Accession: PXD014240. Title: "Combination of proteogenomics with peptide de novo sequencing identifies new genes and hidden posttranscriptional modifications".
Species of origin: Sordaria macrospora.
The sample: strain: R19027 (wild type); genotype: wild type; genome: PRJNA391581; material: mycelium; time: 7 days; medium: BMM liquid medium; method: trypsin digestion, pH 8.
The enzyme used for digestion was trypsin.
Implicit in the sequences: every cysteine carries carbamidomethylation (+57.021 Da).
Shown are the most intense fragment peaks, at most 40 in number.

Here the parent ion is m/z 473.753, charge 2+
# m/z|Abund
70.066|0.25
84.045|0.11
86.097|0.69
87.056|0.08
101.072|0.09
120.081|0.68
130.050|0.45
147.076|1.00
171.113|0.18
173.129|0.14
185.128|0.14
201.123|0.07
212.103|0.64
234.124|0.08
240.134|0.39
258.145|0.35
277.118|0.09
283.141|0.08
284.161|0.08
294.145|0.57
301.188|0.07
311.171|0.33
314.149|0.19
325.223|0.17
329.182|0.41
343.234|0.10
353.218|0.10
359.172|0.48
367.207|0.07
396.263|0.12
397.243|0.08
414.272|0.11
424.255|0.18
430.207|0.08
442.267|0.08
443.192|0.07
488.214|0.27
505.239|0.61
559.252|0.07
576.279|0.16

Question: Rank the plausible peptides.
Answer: LGSIAPNFQ [confident, 99%]

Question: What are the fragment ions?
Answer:
mz,ion
70.066,immonium P
84.045,immonium Q-NH3
86.097,immonium L/I
87.056,immonium N
101.072,immonium Q
120.081,immonium F
130.050,y1-NH3
147.076,y1
171.113,b2
173.129,SI-CO internal
185.128,IA internal
201.123,SI internal
212.103,PN internal
240.134,b3-H2O
258.145,b3
277.118,y2-NH3
283.141,APN internal
294.145,y2
329.182,GSIA internal
353.218,b4-H2O
359.172,PNF internal
414.272,a5
424.255,b5-H2O
430.207,APNF internal
442.267,b5
488.214,y4-NH3
505.239,y4
559.252,y5-NH3
576.279,y5

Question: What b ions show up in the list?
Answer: b2, b3 and b5.

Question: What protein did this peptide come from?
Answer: Thioredoxin domain-containing protein (SMACR_07435, A0A8S8ZLW2), residues 12 to 20.

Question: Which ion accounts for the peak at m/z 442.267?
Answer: mz=442.267; ion=b5; description=the first 5 residues (LGSIA), charge 1+

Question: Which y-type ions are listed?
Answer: y1, y2, y4 and y5.